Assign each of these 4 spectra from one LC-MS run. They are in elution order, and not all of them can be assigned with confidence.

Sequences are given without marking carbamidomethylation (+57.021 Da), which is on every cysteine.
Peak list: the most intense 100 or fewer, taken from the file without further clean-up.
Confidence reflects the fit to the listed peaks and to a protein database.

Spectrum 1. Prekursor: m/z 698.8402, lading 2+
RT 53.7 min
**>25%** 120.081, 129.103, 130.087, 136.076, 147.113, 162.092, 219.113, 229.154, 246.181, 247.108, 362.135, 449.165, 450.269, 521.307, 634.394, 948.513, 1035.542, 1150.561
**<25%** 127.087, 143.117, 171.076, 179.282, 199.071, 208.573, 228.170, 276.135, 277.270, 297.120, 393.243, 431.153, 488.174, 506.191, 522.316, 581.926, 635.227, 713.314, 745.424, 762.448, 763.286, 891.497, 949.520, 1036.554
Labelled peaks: y1+ = 147.113, y2+ = 246.181, y3+ = 393.243, y4+ = 450.269, y5+ = 521.307, y6+ = 634.394, y7+ = 762.448, y8+ = 891.497, y9+ = 948.513, y10+ = 1035.542, y11+ = 1150.561, b2+ = 247.108, b3+ = 362.135, b4+ = 449.165, b5+ = 506.191, b6+ = 635.227, b7+ = 763.286, y1-H2O+ = 129.103, y1-NH3+ = 130.087, y2-H2O+ = 228.170, y2-NH3+ = 229.154, y7-NH3+ = 745.424, b4-H2O+ = 431.153, b5-H2O+ = 488.174, a1+ = 162.092, a2+ = 219.113, internal-AGF = 276.135, imm. F = 120.081, imm. Y = 136.076, y9+ isotope = 949.520, y10+ isotope = 1036.554
Top hit: (+26.02)-YGDSGEQIAGFVK (confidence 90%)
Modified residues: an acetaldehyde adduct on the N-terminus
Share of listed intensity explained: 90%
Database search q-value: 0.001
Protein match: Lysosomal protective protein (CTSA, P10619)
Protein positions: 430-442
Organism: Homo sapiens
Stretches of unproven order: Y1-G2

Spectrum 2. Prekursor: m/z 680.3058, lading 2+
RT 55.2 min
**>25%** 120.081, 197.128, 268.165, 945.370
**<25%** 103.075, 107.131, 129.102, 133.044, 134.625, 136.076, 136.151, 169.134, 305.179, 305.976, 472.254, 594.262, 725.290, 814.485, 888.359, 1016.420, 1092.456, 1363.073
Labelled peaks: y3+ = 305.179, y5+ = 594.262, y6+ = 725.290, y7+ = 888.359, y8+ = 945.370, y9+ = 1092.456, b2+ = 197.128, b3+ = 268.165, b5+ = 472.254, y1-H2O+ = 129.102, a2+ = 169.134, imm. F = 120.081, imm. C(cam) = 133.044, imm. Y = 136.076
Top hit: (+26.02)-IGAFGYMECSAK (confidence 90%)
Modified residues: an acetaldehyde adduct on the N-terminus
Share of listed intensity explained: 82%
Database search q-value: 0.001
Protein match: Transforming protein RhoA (RHOA, P61586)
Protein positions: 151-162
Organism: Homo sapiens
Stretches of unproven order: I1-G2, E8-C9, S10-K12

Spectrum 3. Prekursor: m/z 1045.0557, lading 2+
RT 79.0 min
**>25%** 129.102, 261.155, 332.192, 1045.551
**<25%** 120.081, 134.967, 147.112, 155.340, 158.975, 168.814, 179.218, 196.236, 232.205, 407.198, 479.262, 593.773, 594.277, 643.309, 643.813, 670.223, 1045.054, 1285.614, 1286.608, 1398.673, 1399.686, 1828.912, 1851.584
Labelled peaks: no assignments
Top hit: unknown

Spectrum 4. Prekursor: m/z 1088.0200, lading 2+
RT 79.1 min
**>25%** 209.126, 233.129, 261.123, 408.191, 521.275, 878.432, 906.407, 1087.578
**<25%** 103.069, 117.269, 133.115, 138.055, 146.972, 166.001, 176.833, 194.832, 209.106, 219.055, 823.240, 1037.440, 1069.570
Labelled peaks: y9+ = 906.407, y10+ = 1037.440, b2+ = 261.123, b3+ = 408.191, b4+ = 521.275, b7+ = 878.432, a2+ = 233.129
Top hit: (+26.02)-AYFILDEFLMGGDVQDTSK (confidence 40%)

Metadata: In terms of species, the sample is from Homo sapiens. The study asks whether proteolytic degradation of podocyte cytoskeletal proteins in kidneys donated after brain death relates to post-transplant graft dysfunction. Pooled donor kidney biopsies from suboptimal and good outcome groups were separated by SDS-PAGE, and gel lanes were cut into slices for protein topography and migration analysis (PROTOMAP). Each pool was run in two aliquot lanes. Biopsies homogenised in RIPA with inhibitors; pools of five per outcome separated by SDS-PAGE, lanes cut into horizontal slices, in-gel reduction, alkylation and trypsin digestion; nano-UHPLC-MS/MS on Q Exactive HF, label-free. Experimental condition: run type: fraction series; material: kidney cortex biopsy, pooled; fraction: gel slice 21. The protein sample was treated with trypsin for digestion. Instrument: Q Exactive HF.